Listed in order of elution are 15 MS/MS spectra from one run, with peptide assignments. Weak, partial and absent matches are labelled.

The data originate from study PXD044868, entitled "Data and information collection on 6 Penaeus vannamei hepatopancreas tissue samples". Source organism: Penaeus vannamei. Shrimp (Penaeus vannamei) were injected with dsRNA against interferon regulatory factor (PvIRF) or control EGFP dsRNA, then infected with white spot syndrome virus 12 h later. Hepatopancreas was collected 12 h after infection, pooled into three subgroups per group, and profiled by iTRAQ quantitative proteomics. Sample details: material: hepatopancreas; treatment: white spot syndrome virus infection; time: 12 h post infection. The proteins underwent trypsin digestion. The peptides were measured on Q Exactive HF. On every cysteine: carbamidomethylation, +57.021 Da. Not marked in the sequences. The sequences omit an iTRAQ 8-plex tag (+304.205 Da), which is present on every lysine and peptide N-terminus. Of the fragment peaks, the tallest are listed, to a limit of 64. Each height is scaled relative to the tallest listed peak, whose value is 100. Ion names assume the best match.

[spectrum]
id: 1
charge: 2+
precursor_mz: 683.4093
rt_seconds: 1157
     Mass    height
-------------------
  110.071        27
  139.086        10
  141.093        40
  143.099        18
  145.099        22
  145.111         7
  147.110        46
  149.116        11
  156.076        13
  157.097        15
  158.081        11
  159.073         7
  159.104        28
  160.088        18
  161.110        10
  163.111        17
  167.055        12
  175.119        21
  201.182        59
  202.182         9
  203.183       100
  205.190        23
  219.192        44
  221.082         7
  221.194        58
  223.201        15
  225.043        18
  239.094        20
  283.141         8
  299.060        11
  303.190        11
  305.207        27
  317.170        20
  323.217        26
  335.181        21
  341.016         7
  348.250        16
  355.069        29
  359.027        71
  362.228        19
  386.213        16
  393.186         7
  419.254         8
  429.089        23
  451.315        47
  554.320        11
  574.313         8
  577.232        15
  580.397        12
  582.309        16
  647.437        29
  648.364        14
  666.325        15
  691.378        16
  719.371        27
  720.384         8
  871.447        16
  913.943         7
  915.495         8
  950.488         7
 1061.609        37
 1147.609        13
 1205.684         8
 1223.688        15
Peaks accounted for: 451.315 = y1 +K | 647.437 = y3 +PV | 362.228 = b1 +G | 419.254 = b2 +G | 582.309 = b3 +Y | 719.371 = b4 +H | 915.495 = b6 +PV | 554.320 = a3 | 691.378 = a4 | 110.071 = imm(H)
Best hit: GGYHPVK (85%); else other (15%)
Theoretical neutral mass: 1364.8026 Da

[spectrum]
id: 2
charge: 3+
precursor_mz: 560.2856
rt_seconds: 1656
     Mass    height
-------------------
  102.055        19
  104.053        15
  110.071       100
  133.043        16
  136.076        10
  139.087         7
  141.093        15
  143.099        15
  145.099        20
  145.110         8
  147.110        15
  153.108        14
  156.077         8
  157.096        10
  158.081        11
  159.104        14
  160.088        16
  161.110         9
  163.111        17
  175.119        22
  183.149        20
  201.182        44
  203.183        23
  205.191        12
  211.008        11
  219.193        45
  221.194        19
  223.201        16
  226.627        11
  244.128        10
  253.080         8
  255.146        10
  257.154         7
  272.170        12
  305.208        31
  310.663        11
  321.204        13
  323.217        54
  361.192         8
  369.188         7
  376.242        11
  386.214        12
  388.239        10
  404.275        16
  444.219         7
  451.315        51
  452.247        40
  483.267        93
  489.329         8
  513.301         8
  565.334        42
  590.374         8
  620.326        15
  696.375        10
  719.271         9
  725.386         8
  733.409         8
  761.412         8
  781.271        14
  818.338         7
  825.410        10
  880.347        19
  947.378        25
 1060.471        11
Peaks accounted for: 451.315 = y1 +K | 725.386 = y3 +CN | 452.247 = b1 +M(ox) | 565.334 = b2 +L | 696.375 = b3 +M | 825.410 = b4 +E | 761.412 = b4-64 | 102.055 = imm(E) | 104.053 = imm(M) | 133.043 = imm(C(cam))
Best hit: M(ox)LMEECNK (90%)
Theoretical neutral mass: 1677.8350 Da

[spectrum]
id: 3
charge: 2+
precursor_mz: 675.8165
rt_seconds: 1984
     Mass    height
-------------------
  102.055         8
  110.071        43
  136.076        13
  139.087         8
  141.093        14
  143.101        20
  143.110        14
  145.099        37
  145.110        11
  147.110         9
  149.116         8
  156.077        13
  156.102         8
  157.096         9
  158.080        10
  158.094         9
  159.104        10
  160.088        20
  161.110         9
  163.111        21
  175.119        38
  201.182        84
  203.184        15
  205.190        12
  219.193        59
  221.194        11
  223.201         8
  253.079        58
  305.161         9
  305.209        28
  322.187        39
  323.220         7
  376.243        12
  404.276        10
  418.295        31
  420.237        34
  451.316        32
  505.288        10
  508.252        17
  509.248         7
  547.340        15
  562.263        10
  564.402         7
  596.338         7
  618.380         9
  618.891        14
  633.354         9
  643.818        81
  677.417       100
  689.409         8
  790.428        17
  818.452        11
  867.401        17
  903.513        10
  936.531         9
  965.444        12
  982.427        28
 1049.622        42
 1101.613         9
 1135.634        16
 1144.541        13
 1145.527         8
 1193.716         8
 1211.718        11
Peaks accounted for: 175.119 = y1 +R | 322.187 = y2 +F | 508.252 = y4 +GE | 420.237 = b1 +D | 158.094 = y1-17 | 305.161 = y2-17 | 867.401 = y7-64 | 643.818 = precursor-64^2+ | 102.055 = imm(E)
Best hit: DM(ox)FEGEFR (90%)
Theoretical neutral mass: 1349.6229 Da

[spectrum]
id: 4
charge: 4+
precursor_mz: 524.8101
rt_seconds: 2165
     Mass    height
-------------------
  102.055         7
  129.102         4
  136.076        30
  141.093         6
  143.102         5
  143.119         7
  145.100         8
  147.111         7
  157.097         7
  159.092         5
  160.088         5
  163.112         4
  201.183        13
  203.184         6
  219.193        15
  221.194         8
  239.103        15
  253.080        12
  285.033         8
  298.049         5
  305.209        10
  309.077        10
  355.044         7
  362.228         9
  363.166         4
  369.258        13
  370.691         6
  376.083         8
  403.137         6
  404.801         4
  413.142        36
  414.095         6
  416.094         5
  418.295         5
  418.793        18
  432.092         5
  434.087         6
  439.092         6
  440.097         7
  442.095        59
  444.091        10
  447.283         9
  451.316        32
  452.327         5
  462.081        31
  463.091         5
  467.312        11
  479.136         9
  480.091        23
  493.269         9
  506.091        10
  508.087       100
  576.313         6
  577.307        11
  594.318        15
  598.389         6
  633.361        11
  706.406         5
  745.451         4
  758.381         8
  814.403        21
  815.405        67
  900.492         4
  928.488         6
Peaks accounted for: 451.316 = y1 +K | 598.389 = y2 +F | 369.258 = b1^2+ +K | 418.793 = b2^2+ +V | 467.312 = b3^2+ +P | 706.406 = b7^2+ | 305.209 = intact tag
Best hit: KVPFTDDSFK (90%)
Theoretical neutral mass: 2095.2082 Da

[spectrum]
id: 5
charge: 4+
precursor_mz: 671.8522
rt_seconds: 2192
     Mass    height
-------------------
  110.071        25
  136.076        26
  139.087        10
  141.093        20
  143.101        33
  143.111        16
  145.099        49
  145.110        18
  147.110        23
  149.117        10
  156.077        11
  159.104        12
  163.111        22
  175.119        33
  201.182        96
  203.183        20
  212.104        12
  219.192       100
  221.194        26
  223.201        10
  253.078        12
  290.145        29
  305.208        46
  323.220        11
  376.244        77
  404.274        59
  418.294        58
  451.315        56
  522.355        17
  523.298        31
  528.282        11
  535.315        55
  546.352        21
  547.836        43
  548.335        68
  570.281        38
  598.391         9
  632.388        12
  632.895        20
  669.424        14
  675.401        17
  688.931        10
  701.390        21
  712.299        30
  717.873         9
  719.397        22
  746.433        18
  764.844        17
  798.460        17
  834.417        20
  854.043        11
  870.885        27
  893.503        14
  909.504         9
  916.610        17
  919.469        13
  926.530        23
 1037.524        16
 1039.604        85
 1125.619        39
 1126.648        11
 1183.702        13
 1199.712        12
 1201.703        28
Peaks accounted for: 451.315 = y1 +K | 522.355 = y2 +A | 834.417 = y12^2+ | 919.469 = y14^2+ +GI | 376.244 = b1 +A
Best hit: AM(ox)PNLGISFGNNEREPDAK (90%)
Theoretical neutral mass: 2683.3849 Da

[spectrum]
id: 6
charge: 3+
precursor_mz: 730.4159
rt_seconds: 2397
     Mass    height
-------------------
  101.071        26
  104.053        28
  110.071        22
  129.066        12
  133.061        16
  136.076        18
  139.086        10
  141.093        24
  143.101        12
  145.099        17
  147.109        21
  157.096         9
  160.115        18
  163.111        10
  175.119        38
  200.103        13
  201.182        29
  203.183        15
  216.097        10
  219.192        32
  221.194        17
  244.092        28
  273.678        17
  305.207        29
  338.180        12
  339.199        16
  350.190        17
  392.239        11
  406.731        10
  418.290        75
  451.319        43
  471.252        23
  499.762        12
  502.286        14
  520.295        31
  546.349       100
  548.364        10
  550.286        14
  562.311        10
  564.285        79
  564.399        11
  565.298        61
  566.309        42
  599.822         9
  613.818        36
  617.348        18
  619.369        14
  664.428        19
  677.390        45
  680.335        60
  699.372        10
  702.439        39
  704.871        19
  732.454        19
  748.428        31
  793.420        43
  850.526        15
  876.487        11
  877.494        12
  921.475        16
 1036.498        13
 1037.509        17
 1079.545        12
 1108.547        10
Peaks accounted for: 451.319 = y1 +K | 664.428 = y3 +VN | 850.526 = y5 +SV | 562.311 = b2 +EQ | 699.372 = b3 +H | 350.190 = b3^2+ | 406.731 = b4^2+ +L | 471.252 = b5^2+ +E | 499.762 = b6^2+ +G | 564.285 = b7^2+ +E | 613.818 = b8^2+ +V | 704.871 = b10-18^2+ | 101.071 = imm(Q) | 110.071 = imm(H)
Best hit: EQHLEGEVISVVNK (99%)
Theoretical neutral mass: 2188.2313 Da

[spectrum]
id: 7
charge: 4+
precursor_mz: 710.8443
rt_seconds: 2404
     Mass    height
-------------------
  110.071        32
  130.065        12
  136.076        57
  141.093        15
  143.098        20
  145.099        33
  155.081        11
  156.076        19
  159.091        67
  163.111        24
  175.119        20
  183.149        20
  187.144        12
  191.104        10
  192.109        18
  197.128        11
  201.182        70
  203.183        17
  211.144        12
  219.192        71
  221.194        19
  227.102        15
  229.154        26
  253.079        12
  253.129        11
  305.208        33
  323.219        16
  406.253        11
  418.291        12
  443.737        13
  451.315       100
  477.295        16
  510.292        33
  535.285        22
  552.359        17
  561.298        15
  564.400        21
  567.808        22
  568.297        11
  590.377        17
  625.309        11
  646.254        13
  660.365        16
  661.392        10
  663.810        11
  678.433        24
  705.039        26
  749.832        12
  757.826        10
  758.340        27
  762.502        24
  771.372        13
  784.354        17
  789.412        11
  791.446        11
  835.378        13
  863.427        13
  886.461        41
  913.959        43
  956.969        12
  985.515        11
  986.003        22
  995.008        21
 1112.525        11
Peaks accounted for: 175.119 = y1 +R | 561.298 = y5 | 660.365 = y6 +V | 789.412 = y7 +E | 886.461 = y8 +P | 443.737 = y8^2+ | 956.969 = y18^2+ | 136.076 = imm(Y) | 159.091 = imm(W)
Best hit: NYNTMGTADQDPGVWPEVGEISR (90%)
Theoretical neutral mass: 2839.3390 Da

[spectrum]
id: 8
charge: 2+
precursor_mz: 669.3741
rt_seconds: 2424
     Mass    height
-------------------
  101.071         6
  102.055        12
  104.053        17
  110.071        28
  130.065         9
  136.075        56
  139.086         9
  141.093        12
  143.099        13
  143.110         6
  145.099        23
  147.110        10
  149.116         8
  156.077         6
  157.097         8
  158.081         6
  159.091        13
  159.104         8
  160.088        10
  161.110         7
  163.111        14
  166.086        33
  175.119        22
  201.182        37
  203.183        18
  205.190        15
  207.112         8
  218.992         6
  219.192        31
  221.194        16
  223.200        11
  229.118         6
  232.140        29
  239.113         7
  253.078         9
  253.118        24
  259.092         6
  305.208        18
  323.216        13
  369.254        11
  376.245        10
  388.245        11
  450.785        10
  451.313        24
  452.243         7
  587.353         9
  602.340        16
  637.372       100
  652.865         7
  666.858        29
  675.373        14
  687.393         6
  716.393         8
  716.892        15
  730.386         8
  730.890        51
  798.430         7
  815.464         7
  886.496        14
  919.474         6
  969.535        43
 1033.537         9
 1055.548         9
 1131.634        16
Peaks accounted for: 175.119 = y1 +R | 232.140 = y2 +G | 587.353 = y5 +LLE | 716.393 = y6 +E | 815.464 = y7 +V | 886.496 = y8 +A | 452.243 = b1 +M(ox) | 798.430 = y7-17 | 687.393 = b4-64 | 637.372 = precursor-64^2+ | 102.055 = imm(E) | 104.053 = imm(M)
Best hit: M(ox)AVELLEGR (90%)
Theoretical neutral mass: 1336.7327 Da

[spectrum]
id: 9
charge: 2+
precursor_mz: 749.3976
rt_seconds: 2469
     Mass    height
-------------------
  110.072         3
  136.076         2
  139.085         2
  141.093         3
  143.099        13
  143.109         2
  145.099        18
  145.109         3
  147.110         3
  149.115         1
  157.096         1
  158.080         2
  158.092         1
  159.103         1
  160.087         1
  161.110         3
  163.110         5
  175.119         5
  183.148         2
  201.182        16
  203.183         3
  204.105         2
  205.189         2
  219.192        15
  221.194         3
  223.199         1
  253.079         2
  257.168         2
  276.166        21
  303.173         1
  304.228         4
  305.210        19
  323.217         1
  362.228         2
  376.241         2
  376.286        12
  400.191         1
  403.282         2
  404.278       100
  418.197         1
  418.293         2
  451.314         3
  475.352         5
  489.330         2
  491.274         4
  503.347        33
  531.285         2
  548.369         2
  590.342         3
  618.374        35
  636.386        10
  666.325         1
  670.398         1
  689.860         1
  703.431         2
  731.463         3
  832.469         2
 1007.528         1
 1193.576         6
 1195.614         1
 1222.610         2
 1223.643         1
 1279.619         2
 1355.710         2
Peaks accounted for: 175.119 = y1 +R | 276.166 = y2 +T | 666.325 = y5 +QFD | 1007.528 = y8 +VLE | 362.228 = b1 +G | 491.274 = b2 +E | 590.342 = b3 +V | 703.431 = b4 +L | 832.469 = b5 +E | 1222.610 = b8 +QFD | 158.092 = y1-17 | 305.210 = intact tag
Best hit: GEVLEQFDTR (90%)
Theoretical neutral mass: 1496.7778 Da

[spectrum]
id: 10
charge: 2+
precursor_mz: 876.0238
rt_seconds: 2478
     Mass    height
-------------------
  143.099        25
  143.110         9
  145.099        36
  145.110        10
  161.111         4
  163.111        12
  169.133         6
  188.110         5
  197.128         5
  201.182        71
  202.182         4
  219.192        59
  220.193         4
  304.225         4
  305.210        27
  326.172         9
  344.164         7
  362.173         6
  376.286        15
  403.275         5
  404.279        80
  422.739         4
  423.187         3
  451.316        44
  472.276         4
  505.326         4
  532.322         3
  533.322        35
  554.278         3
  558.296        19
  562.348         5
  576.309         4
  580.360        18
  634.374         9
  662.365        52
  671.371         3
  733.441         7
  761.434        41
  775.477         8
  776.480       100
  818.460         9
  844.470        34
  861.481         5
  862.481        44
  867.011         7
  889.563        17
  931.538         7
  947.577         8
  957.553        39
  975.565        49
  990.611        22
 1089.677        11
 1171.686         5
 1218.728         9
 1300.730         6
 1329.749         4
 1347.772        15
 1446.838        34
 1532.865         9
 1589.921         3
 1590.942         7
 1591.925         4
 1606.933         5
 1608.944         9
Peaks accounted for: 451.316 = y1 +K | 580.360 = y2 +E | 776.480 = y4 +PV | 889.563 = y5 +L | 990.611 = y6 +T | 1089.677 = y7 +V | 1218.728 = y8 +E | 1347.772 = y9 +E | 404.279 = b1 +V | 533.322 = b2 +E | 662.365 = b3 +E | 761.434 = b4 +V | 862.481 = b5 +T | 975.565 = b6 +L | 1171.686 = b8 +PV | 1300.730 = b9 +E | 562.348 = y2-18 | 1329.749 = y9-18 | 844.470 = b5-18 | 957.553 = b6-18 | 376.286 = a1 | 505.326 = a2 | 634.374 = a3 | 733.441 = a4 | 867.011 = precursor-18^2+ | 169.133 = internal PV-28 | 197.128 = internal PV | 326.172 = internal PVE | 305.210 = intact tag
Best hit: VEEVTLPVEK (99%)
Theoretical neutral mass: 1750.0338 Da

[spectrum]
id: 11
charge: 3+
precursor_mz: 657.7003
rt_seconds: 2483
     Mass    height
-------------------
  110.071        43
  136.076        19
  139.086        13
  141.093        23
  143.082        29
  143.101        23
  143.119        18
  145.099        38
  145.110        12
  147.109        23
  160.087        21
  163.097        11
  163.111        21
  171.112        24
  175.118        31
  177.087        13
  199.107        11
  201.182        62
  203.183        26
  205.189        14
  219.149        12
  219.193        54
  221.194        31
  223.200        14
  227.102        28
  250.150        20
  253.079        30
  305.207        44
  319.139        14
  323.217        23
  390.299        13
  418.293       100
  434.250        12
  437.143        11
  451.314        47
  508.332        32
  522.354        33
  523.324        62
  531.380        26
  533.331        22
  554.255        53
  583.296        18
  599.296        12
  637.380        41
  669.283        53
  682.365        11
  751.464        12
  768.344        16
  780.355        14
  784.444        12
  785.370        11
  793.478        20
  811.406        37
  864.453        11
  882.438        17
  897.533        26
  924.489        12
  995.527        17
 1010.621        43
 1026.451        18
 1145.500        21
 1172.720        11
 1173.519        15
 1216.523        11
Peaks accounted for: 451.314 = y1 +K | 508.332 = y2 +G | 637.380 = y3 +E | 583.296 = b2 +YD | 682.365 = b3 +V | 811.406 = b4 +E | 924.489 = b5 +I | 995.527 = b6 +A | 136.076 = imm(Y) | 305.207 = intact tag
Best hit: YDVEIAPEIEGK (90%)
Theoretical neutral mass: 1970.0822 Da

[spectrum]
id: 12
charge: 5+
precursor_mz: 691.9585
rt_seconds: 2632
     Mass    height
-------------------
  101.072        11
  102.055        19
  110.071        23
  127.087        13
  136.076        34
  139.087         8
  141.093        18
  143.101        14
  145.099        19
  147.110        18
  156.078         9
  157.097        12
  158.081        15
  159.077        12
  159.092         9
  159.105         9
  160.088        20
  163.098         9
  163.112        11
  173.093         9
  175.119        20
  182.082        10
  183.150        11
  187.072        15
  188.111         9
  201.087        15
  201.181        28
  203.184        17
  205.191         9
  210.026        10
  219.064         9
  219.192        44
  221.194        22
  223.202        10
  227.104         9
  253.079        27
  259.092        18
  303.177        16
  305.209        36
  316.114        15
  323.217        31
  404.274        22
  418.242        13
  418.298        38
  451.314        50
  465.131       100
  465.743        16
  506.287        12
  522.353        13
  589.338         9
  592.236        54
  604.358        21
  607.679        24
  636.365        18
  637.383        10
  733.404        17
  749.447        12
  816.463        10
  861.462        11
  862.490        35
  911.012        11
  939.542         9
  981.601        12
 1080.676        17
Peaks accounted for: 451.314 = y1 +K | 522.353 = y2 +A | 506.287 = y7^2+ | 636.365 = y9^2+ +FI | 749.447 = y11^2+ +LL | 862.490 = y13^2+ +PE | 911.012 = y14^2+ +P | 607.679 = y14^3+ | 939.542 = y15^2+ +G | 418.298 = b1 +I | 604.358 = b3 +GE | 733.404 = b4 +E | 861.462 = b5 +Q | 316.114 = internal GEE | 101.072 = imm(Q) | 102.055 = imm(E) | 110.071 = imm(H)
Best hit: IGEEQSAEDAEDGPPELLFIHGGHTAK (90%)
Theoretical neutral mass: 3454.7466 Da

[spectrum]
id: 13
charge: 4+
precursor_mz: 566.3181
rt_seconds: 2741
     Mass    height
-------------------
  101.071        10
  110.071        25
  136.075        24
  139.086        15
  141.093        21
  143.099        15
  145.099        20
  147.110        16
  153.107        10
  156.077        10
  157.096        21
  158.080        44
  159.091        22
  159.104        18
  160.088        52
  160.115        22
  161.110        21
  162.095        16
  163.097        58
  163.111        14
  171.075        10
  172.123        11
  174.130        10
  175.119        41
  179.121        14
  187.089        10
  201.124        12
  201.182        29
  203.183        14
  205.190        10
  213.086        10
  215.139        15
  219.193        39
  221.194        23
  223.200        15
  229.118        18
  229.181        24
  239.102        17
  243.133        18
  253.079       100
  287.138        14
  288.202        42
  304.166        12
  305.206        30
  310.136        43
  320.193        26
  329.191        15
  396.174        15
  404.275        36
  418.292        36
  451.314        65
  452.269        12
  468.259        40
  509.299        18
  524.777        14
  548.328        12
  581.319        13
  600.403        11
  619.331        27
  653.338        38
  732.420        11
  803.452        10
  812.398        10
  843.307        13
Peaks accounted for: 451.314 = y1 +K | 524.777 = y7^2+ | 581.319 = y8^2+ +I | 619.331 = b3 +QAD | 732.420 = b4 +L | 803.452 = b5 +A | 548.328 = y2-17 | 101.071 = imm(Q) | 110.071 = imm(H)
Best hit: QADLAANLIAMGSHNK (90%)
Theoretical neutral mass: 2261.2412 Da

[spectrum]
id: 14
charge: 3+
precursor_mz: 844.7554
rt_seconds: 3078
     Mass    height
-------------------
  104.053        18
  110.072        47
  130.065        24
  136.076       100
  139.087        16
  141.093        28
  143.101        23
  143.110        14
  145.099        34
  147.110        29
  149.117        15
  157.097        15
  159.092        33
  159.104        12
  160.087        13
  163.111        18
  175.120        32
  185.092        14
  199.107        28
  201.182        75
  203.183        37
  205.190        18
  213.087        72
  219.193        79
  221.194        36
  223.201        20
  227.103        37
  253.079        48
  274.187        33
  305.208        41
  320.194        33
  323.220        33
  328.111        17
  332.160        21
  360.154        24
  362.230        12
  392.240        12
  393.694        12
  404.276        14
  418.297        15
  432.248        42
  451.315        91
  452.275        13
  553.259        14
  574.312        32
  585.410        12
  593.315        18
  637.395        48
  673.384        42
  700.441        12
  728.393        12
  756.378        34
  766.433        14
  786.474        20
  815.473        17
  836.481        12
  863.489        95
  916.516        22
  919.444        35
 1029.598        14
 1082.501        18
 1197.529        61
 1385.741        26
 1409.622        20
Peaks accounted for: 451.315 = y1 +K | 637.395 = y2 +W | 766.433 = y3 +E | 863.489 = y4 +P | 432.248 = y4^2+ | 392.240 = b1 +S | 593.315 = b3 +SN | 756.378 = b4 +Y | 919.444 = b5 +Y | 1082.501 = b6 +Y | 1197.529 = b7 +D | 1409.622 = b9 +PD | 328.111 = internal DPD | 360.154 = internal PDF | 136.076 = imm(Y) | 159.092 = imm(W) | 305.208 = intact tag
Best hit: SSNYYYDPDFIPEWK (99%)
Theoretical neutral mass: 2531.2470 Da

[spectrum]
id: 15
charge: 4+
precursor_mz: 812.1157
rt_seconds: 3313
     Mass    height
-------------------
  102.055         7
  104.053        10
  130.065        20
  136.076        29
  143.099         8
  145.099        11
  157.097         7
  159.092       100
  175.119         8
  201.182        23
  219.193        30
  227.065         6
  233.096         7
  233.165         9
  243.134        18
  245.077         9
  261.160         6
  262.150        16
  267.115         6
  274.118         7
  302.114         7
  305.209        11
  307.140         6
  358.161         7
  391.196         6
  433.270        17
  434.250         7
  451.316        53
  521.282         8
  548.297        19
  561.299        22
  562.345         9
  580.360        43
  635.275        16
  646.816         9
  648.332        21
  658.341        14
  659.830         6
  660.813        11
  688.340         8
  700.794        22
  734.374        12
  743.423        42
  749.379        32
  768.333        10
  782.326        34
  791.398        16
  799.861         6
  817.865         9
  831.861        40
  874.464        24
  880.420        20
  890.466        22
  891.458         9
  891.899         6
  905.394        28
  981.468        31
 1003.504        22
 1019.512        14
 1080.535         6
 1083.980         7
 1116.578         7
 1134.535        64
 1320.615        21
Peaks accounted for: 175.119 = y1 +R | 262.150 = y2 +S | 391.196 = y3 +E | 561.299 = y5 +GI | 648.332 = y6 +S | 749.379 = y7 +T | 880.420 = y8 +M | 981.468 = y9 +T | 1080.535 = y10 +V | 521.282 = b2 +ES | 658.341 = b3 +H | 358.161 = internal IED | 102.055 = imm(E) | 104.053 = imm(M) | 136.076 = imm(Y)
Best hit: ESHPHDM(ox)NMYVFIEDVTMTSGIESR (45%); else ESHPHDMNM(ox)YVFIEDVTMTSGIESR (45%)
Probably co-isolated: QDWGVEDWLEMYEK, charge 3, m/z 812.74; its peaks: 451.316 = y1 | 548.297 = b2 | 580.360 = y2 | 734.374 = b3 | 743.423 = y3 | 791.398 = b4 | 874.464 = y4 | 890.466 = b5 | 1003.504 = y5 | 1019.512 = b6 | 1134.535 = b7 | 1320.615 = b8